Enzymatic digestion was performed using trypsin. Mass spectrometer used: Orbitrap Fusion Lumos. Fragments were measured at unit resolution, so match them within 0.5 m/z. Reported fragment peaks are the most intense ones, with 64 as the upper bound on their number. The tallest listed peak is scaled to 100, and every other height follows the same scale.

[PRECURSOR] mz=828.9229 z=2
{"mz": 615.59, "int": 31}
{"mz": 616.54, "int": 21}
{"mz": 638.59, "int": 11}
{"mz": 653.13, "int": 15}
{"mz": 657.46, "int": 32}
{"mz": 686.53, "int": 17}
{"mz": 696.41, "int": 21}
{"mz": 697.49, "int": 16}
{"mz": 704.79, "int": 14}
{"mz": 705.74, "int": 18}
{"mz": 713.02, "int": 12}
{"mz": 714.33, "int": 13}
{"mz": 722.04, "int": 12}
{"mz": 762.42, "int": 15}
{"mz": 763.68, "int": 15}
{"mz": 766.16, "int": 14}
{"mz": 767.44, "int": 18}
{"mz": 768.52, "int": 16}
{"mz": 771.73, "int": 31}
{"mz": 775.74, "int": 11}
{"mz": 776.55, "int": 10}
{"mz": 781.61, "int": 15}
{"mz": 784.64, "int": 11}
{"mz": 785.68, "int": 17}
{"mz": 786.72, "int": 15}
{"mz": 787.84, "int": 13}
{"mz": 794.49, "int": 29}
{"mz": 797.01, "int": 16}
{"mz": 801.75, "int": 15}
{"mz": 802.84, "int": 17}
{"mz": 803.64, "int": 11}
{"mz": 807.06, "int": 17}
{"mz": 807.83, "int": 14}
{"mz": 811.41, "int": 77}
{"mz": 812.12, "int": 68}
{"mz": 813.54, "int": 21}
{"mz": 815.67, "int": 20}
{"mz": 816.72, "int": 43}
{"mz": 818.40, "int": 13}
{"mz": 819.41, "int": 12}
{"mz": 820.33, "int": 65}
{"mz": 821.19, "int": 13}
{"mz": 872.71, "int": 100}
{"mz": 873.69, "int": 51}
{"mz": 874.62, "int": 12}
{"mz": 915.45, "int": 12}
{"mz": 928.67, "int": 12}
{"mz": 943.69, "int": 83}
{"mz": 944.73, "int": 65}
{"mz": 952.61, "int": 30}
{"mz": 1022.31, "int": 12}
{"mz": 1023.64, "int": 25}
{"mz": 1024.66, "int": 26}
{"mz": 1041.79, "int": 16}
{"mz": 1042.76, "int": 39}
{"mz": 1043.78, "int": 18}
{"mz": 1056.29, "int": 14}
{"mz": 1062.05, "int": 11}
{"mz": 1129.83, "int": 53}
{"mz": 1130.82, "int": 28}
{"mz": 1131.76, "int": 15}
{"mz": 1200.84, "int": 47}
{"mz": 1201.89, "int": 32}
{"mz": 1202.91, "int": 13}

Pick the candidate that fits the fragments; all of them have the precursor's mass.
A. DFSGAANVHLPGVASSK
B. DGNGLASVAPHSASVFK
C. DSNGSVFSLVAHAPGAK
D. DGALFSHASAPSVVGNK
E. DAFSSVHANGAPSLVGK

B

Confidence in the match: 0.99
Ions assigned: 638.59 is y6, 775.74 is y7, 872.71 is y8, 943.69 is y9, 1042.76 is y10, 1129.83 is y11, 1200.84 is y12, 657.46 is y13^2, 771.73 is y16^2, 615.59 is b7, 820.33 is prec-H2O^2, 873.69 is y8 iso1, 1043.78 is y10 iso1, 1130.82 is y11 iso1, 1201.89 is y12 iso1